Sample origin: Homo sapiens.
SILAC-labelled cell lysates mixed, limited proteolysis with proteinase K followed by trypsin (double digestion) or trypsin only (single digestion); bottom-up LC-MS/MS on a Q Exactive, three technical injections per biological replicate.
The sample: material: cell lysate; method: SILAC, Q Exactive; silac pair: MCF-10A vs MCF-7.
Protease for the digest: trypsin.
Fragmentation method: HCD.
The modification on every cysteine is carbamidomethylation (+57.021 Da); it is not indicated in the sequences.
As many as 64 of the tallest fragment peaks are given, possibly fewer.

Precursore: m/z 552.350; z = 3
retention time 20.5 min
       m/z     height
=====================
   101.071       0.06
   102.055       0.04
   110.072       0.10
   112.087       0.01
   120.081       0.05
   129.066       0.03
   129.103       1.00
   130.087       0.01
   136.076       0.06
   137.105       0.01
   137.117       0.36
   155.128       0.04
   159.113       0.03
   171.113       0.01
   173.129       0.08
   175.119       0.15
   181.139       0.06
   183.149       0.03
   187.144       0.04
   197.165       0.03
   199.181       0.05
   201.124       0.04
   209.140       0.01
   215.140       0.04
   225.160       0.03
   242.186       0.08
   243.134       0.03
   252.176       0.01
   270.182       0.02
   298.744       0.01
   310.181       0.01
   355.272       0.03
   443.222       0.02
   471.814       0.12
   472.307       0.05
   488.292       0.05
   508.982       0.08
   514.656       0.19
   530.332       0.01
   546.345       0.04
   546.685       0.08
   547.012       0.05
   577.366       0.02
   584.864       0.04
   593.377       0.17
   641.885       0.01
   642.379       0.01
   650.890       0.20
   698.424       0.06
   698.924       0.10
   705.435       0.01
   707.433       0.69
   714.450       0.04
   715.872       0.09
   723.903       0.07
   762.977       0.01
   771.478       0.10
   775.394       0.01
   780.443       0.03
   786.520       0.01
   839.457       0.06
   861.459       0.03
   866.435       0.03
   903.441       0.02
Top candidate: LKLDKDRKKILER (very strong)
Formula: C73H135N23O20
Matched intensity: 41%
Bond coverage: 8 of 12
Precursor neutral mass: 1654.028 Da
Matched peaks: 175.119 -> y1, 530.332 -> y4, 786.520 -> y6, 471.814 -> y7^2+, 593.377 -> y9^2+, 650.890 -> y10^2+, 707.433 -> y11^2+, 771.478 -> y12^2+, 514.656 -> y12^3+, 242.186 -> b2, 355.272 -> b3, 584.864 -> y9-NH3^2+, 641.885 -> y10-H2O^2+, 642.379 -> y10-NH3^2+, 698.424 -> y11-H2O^2+, 698.924 -> y11-NH3^2+, 225.160 -> b2-NH3, 546.345 -> p-H2O^3+, 102.055 -> E immonium, 112.087 -> R-NH3 immonium